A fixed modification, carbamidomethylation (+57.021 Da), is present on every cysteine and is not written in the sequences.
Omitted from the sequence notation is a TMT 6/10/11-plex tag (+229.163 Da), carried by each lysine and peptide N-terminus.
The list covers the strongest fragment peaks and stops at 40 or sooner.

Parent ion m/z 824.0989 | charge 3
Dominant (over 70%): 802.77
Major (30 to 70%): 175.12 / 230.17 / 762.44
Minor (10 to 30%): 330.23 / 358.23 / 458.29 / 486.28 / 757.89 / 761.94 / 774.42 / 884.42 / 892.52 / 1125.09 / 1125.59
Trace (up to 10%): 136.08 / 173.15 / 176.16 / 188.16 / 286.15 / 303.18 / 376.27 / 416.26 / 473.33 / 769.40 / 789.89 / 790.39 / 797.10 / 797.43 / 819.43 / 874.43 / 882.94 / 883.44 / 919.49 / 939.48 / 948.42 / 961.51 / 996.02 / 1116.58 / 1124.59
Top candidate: QQM[+15.9949]AEDSKADYSLILQR (0.99)
Mods: oxidation on M3; Elemental formula: C100[13C]8H178N26[15N]2O35S; Precursor mass error: -7.7 ppm; Share of listed intensity explained: 71%; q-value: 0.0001; From protein: Formin-binding protein 1 (Fnbp1, Q80TY0); Species: Mus musculus; Neutral mass: 2469.275 Da
What each peak is: p-CH4SO 3+ = 802.77, intact tag = 230.17, y1 = 175.12, y11 2+ isotope = 762.44, y11 2+ = 761.94, y7 = 892.52, b1 = 358.23, b6-CH4SO = 884.42, a2 = 458.29, a1 = 330.23, b2 = 486.28, y2-NH3 = 286.15, immonium Y = 136.08, y2 = 303.18, b10 2+ isotope = 790.39, b10 2+ = 789.89, y3 = 416.26, y14 2+ = 919.49, b6 = 948.42, b5-CH4SO = 769.40

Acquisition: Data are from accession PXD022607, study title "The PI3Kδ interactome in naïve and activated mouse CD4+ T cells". Sample: Mus musculus. The sample: material: CD4+ T cell blasts; extract: streptavidin affinity purification; mixed: p110δ-AviTag vs control pull-down, unstimulated vs TCR-stimulated. The proteins underwent trypsin digestion. MS/MS on Q Exactive Plus, fragmentation by HCD.